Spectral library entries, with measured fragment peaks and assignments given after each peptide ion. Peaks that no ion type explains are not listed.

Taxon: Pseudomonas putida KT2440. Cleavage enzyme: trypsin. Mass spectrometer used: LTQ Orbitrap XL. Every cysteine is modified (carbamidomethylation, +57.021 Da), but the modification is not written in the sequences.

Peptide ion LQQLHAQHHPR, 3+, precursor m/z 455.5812
picco 110.072 int. 71 [immonium H]
picco 175.118 int. 23 [y1]
picco 224.141 int. 10 [b2-18]
picco 242.150 int. 43 [b2]
picco 272.170 int. 71 [y2]
picco 441.724 int. 62 [y7^2]
picco 553.785 int. 84 [y9-17^2]
picco 562.295 int. 38 [y9^2]
picco 617.815 int. 100 [y10-17^2]
picco 745.382 int. 10 [y6]
Estimated confidence: 99%